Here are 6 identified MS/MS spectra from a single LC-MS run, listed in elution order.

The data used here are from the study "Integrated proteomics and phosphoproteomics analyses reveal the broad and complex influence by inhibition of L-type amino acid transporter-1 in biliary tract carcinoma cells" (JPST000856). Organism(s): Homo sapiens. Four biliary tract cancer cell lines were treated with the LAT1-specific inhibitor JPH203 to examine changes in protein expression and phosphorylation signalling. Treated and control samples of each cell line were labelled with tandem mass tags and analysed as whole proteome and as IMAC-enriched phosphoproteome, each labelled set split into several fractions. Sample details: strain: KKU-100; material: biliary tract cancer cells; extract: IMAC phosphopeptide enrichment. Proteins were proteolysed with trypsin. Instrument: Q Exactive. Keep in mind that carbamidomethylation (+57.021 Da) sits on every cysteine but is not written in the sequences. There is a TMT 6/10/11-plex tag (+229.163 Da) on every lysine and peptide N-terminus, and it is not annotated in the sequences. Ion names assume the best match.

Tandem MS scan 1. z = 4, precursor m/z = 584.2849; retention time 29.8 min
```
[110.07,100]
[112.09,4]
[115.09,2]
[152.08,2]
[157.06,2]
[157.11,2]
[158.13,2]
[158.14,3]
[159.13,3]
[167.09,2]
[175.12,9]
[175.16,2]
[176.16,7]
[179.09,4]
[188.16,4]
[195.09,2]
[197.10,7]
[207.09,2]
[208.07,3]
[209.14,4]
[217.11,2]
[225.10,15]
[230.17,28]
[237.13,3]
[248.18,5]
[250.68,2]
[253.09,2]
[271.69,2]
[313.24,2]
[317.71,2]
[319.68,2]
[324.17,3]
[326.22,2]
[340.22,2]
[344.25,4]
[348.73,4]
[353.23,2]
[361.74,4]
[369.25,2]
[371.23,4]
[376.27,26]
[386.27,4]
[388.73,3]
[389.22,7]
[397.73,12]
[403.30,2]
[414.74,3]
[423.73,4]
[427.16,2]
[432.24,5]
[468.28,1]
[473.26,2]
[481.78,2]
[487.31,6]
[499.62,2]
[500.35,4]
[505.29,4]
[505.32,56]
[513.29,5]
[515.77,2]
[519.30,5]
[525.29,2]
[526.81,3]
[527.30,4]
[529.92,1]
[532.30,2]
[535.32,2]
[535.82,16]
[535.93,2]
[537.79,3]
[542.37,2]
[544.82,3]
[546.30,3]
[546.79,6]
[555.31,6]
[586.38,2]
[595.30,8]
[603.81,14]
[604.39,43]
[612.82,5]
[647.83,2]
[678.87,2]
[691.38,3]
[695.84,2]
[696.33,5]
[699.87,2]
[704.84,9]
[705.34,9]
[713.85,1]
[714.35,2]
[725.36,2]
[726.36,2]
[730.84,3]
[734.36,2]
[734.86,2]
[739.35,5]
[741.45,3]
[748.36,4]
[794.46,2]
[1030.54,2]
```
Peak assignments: imm. H (110.07), imm. R-17 (112.09), internal-SH-28 (197.10), internal-SH-18 (207.09), internal-HV-28 (209.14), internal-SH (225.10), intact tag (230.17), internal-HV (237.13), internal-HD (253.09), b2(2+) (271.69), internal-SHV (324.17), b3(2+) (340.22), y4(2+) (371.23), y1 (376.27), b1 (386.27), b4-18(2+) (388.73), b4-17(2+) (389.22), b4(2+) (397.73), y5(2+) (414.74), internal-SDSH (427.16), b5-98(2+) (432.24), b6-98(2+) (481.78), y2-18 (487.31), y2 (505.32), y7(2+) (515.77), b2 (542.37), b7-98(2+) (546.30), y3-18 (586.38), b8-98(2+) (603.81), y3 (604.39), b10-98(2+) (704.84), b10-98(2+) iso1 (705.34), y4 (741.45), b11-98(2+) (748.36), b4 (794.46), y7 (1030.54)
Proposed peptides:
- RRHDS[Phospho]VEN[Deamidated]SDSHVEK (0.90)
Formula: C87[13C]8H155N28[15N]2O36P | Monoisotopic mass: 2333.1167 Da | Share of listed intensity explained: 66% | Observed mass: 2333.110 Da

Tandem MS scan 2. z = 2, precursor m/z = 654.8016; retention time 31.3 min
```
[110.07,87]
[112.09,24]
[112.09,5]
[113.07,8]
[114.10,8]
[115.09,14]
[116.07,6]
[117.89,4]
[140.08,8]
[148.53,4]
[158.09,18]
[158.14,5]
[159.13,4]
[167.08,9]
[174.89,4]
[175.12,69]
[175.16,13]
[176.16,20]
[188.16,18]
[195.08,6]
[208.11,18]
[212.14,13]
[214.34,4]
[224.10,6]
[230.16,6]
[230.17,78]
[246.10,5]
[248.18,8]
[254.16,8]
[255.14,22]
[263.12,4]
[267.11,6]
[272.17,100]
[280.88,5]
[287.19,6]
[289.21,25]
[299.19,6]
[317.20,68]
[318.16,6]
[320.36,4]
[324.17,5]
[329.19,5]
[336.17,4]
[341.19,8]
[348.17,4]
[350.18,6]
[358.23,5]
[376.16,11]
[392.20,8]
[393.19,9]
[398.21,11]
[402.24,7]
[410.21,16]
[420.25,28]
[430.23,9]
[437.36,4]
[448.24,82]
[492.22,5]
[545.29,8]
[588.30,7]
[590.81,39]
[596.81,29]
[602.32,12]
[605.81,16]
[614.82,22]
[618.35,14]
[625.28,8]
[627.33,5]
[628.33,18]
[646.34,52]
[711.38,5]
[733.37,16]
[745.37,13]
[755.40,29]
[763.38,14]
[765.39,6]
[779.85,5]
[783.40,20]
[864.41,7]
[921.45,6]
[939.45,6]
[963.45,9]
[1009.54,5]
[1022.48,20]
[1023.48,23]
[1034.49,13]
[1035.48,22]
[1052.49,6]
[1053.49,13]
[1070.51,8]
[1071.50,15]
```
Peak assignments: imm. H (110.07), imm. R-17 (112.09), y1-17 (158.09), y1 (175.12), intact tag (230.17), y2-18 (254.16), y2-17 (255.14), y2 (272.17), a1 (289.21), b1 (317.20), internal-PTH-18 (318.16), internal-PTH (336.17), y3-98 (341.19), b5(2+) (392.20), a2 (420.25), b2-18 (430.23), b2 (448.24), b3 (545.29), parent-98(2+) (605.81), a4 (618.35), b4-18 (628.33), b4 (646.34), a5 (755.40), y7-98 (763.38), b5-18 (765.39), b5 (783.40), b7-98 (939.45)
Proposed peptides:
- SMPTHSS[Phospho]PR (0.98)
Formula: C48[13C]4H87N15[15N]O19PS | Monoisotopic mass: 1307.5896 Da | Share of listed intensity explained: 57% | Observed mass: 1307.589 Da

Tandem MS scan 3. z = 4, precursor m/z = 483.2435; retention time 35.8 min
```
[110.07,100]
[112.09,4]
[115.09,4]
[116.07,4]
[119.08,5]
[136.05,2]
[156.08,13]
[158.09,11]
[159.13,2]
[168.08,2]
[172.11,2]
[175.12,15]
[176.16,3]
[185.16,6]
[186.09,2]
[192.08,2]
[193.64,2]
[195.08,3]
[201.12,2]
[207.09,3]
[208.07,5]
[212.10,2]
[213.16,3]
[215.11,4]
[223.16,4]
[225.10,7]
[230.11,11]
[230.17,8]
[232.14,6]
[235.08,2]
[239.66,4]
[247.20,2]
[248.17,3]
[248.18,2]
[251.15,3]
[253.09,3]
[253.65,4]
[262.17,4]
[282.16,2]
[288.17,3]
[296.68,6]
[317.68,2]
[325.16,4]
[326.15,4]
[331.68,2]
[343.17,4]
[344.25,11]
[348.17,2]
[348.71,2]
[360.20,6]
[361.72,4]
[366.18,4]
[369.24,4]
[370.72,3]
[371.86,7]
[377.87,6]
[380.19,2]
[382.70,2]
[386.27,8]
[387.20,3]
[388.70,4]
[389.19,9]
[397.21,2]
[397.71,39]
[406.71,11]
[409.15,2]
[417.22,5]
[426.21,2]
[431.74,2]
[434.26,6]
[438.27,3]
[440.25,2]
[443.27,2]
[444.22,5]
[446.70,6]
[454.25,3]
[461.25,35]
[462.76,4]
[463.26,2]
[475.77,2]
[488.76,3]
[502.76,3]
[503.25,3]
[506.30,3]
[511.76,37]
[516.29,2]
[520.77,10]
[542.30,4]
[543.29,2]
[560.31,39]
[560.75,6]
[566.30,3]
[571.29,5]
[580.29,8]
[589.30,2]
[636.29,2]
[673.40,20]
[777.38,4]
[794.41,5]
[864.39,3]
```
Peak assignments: imm. H (110.07), imm. R-17 (112.09), y1-17 (158.09), y1 (175.12), internal-LV-28 (185.16), internal-QG (186.09), b1(2+) (193.64), internal-VT (201.12), internal-HS-18 (207.09), internal-TQ-18 (212.10), internal-LV (213.16), y2-17 (215.11), internal-HL-28 (223.16), internal-HS (225.10), internal-TQ (230.11), intact tag (230.17), y2 (232.14), internal-HL (251.15), internal-N[Deamidated]H (253.09), b2-17(2+) (253.65), b2(2+) (262.17), b3-18(2+) (296.68), y3-17 (343.17), y3 (360.20), internal-IN[Deamidated]H (366.18), b1 (386.27), b5-98(2+) (397.71), y4-17 (444.22), b5(2+) (446.70), b6-98(2+) (454.25), y4 (461.25), b2-17 (506.30), b7-98(2+) (511.76), y5-18 (542.30), y5-17 (543.29), y5 (560.31), b7(2+) (560.75), b8-98(2+) (580.29), y6 (673.40), b5-98 (794.41)
Proposed peptides:
- RHSS[Phospho]DIN[Deamidated]HLVTQGR (0.90)
Formula: C74[13C]4H130N26[15N]O28P | Monoisotopic mass: 1928.9421 Da | Share of listed intensity explained: 67% | Observed mass: 1928.945 Da

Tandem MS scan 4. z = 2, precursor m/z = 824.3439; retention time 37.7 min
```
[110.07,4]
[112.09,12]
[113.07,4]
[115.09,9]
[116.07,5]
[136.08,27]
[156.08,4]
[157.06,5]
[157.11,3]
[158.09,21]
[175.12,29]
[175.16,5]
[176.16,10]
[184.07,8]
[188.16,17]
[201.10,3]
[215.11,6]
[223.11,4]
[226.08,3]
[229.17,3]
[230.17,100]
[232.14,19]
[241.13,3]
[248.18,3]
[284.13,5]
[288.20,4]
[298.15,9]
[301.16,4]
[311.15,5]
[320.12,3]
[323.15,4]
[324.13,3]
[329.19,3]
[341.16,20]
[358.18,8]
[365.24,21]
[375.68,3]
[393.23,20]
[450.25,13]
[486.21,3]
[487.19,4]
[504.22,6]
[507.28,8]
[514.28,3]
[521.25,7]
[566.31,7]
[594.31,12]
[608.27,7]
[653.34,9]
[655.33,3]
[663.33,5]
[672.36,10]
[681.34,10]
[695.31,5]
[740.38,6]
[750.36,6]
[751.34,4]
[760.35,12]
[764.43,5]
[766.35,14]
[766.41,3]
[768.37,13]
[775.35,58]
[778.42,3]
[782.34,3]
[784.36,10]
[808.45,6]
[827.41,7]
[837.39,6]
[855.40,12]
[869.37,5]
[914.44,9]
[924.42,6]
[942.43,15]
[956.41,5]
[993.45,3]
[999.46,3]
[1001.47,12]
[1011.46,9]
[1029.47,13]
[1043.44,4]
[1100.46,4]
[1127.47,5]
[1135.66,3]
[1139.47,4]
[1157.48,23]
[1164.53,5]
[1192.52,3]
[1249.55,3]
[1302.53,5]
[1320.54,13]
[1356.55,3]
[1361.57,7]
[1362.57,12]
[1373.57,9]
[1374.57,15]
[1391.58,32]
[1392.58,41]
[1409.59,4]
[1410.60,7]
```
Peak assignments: imm. R-17 (112.09), imm. Y (136.08), y1-18 (157.11), y1-17 (158.09), y1 (175.12), y2-17 (215.11), intact tag (230.17), y2 (232.14), y3-98 (301.16), y4-98 (358.18), a1 (365.24), b1 (393.23), b2 (450.25), b3 (507.28), y5-98 (521.25), a4 (566.31), b4 (594.31), y6-98 (608.27), a5 (653.34), b5-18 (663.33), b5 (681.34), y7-98 (695.31), a6 (740.38), b6-18 (750.36), b6 (768.37), parent-98(2+) (775.35), y8-98 (782.34), a7 (827.41), b7-18 (837.39), b7 (855.40), y9-98 (869.37), a8 (914.44), b8-18 (924.42), b8 (942.43), y10-98 (956.41), a9 (1001.47), b9-18 (1011.46), b9 (1029.47), y11-98 (1043.44), y12-98 (1100.46), y13-98 (1157.48), a10 (1164.53), b10 (1192.52), b11 (1249.55)
Proposed peptides:
- YGGSSSSSSYGS[Phospho]GR (0.99)
Formula: C61[13C]4H100N18[15N]O29P | Monoisotopic mass: 1646.6776 Da | Share of listed intensity explained: 59% | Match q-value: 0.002 | Observed mass: 1646.673 Da

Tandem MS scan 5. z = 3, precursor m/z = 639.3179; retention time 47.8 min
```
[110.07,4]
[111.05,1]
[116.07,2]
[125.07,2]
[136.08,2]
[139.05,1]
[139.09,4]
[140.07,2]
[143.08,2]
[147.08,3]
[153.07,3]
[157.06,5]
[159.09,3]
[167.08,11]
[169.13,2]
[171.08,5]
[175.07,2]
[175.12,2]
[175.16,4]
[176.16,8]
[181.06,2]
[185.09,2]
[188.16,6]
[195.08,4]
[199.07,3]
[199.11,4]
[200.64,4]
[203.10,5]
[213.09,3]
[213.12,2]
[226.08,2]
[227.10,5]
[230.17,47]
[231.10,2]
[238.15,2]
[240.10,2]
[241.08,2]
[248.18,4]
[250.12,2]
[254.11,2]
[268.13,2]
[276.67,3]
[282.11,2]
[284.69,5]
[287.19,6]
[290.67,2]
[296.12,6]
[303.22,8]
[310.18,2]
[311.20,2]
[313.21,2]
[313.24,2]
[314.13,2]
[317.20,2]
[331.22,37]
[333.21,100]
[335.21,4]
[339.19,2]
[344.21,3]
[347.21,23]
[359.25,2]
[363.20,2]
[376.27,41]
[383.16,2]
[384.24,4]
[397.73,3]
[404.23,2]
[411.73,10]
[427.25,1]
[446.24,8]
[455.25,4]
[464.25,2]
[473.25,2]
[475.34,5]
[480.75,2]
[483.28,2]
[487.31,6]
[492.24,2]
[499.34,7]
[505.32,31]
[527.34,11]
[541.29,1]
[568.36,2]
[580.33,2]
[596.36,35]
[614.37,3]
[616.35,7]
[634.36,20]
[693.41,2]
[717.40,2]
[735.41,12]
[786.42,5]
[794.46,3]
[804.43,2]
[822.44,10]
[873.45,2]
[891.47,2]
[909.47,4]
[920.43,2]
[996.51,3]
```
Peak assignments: internal-SS-28 (147.08), internal-SS-18 (157.06), internal-SS (175.07), internal-PE-28 (199.11), internal-TE-28 (203.10), internal-TE-18 (213.09), internal-PE (227.10), intact tag (230.17), internal-TE (231.10), internal-PES-18 (296.12), a1 (303.22), internal-PES (314.13), b1 (331.22), y1-17 (359.25), y1 (376.27), y2-18 (487.31), a3 (499.34), y2 (505.32), b3 (527.34), b4-98 (596.36), y3-18 (616.35), y3 (634.36), b5-98 (693.41), y4-18 (717.40), y4 (735.41), y5-18 (804.43), y5 (822.44), y6-18 (891.47), y6 (909.47), b6 (920.43), y7 (996.51)
Proposed peptides:
- TPVS[Phospho]PESSSTEEK (0.99)
Formula: C72[13C]8H133N16[15N]2O33P | Monoisotopic mass: 1914.9229 Da | Share of listed intensity explained: 50% | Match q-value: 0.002 | Observed mass: 1914.932 Da

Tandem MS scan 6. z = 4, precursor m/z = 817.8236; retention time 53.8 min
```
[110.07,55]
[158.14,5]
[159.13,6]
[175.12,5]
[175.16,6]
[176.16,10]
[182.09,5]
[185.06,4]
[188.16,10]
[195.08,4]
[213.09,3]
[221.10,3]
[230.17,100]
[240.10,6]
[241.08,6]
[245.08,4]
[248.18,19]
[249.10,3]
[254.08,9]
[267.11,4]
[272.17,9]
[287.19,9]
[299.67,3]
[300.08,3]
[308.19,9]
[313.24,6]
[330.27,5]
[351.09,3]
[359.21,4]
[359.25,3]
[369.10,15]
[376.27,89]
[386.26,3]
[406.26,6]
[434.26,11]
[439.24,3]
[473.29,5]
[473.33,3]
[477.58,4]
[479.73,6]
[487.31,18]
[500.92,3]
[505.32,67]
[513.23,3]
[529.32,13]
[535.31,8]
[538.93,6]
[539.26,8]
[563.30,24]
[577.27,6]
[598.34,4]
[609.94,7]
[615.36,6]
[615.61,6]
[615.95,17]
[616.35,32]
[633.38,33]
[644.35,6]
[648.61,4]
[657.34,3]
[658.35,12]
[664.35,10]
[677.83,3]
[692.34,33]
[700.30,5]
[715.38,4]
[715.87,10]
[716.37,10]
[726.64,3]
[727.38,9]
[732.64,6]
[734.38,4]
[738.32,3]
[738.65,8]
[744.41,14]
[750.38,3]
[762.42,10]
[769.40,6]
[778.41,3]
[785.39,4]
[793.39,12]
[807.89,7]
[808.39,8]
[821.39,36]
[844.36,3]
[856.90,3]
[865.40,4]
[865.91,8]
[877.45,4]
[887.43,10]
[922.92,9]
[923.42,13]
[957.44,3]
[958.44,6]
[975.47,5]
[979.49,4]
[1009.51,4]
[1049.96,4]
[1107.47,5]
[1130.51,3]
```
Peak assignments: imm. H (110.07), intact tag (230.17), internal-DE (245.08), internal-EH-18 (249.10), internal-EH (267.11), b1 (287.19), y3-18(2+) (308.19), y1-17 (359.25), y1 (376.27), a2 (406.26), b2 (434.26), b7(3+) (439.24), internal-KD (473.29), b8(3+) (477.58), b6(2+) (479.73), y2-18 (487.31), y2 (505.32), a3 (535.31), b3 (563.30), y3-18 (615.36), y3-17 (616.35), y3 (633.38), b7(2+) (658.35), a4 (664.35), b4 (692.34), b8(2+) (715.87), b8(2+) iso1 (716.37), y4-18 (744.41), b9-98(2+) (750.38), y4 (762.42), a5 (793.39), b10-98(2+) (807.89), b10-98(2+) iso1 (808.39), b5 (821.39), b11-98(2+) (865.40), b11-98(2+) iso1 (865.91), y5 (877.45), b12-98(2+) (922.92), b12-98(2+) iso1 (923.42), b6 (958.44)
Proposed peptides:
- GFEEEHKDS[Phospho]DDDS[Phospho]S[Phospho]DDEQEK (0.98)
Formula: C116[13C]12H196N28[15N]3O62P3 | Monoisotopic mass: 3267.2664 Da | Share of listed intensity explained: 67% | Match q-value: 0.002 | Observed mass: 3267.265 Da